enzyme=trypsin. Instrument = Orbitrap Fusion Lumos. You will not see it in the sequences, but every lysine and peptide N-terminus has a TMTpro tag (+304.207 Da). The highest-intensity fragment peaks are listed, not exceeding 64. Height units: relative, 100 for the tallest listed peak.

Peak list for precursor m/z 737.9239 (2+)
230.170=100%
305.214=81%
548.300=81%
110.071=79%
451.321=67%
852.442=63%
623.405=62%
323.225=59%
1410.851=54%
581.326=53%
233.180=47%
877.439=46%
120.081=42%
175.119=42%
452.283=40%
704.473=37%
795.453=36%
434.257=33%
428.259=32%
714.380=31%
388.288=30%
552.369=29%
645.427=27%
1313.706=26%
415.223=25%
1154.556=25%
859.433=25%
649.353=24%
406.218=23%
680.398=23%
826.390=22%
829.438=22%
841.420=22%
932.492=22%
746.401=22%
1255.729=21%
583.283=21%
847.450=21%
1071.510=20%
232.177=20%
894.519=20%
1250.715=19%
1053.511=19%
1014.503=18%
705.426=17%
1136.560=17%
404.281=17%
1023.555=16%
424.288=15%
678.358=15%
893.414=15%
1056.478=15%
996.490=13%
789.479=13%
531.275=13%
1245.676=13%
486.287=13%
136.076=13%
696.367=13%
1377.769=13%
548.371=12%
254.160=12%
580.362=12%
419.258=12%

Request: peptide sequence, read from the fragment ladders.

With m/z 737.9239 and charge 2+, the precursor has a neutral mass of 1473.833 Da.

Start at 19.018 (water plus a proton) and follow the y series from the C-terminus:
y1 451.321: +432.303 = K(+304.21)
y2 552.369: +101.048 = T
y3 623.405: +71.036 = A
y5 795.453: +172.048 = tentatively D + G, order unknown
y6 894.519: +99.066 = V
y7 1023.555: +129.036 = E
Between the last y ion and the whole peptide (MH+): 451.29 = F with the terminal +304.21

b-ion ladder, read starting at the N-terminus, from a single proton (1.007):
b1 452.283: +451.276 = F with the terminal +304.21
b2 581.326: +129.043 = E
b3 680.398: +99.072 = V
b5 852.442: +172.044 = tentatively D + G, order unknown
Remaining mass between the last b ion and MH+ - H2O: 604.39 = a gap, left open

Partial sequence: FEV<172.044>ATK.

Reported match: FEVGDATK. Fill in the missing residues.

GD accounts for the 172.044 gap (calc. 172.048).
Its calculated mass is 1473.832 Da, and the precursor gives 1473.833.

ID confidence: 99%
Assignments: Imm-F 120.081, tag ion 305.214, a1 424.288, y1 451.321, b1 452.283, y2 552.369, b2 581.326, y3 623.405, b3 680.398, y5 795.453, b5 852.442, y6 894.519, y7 1023.555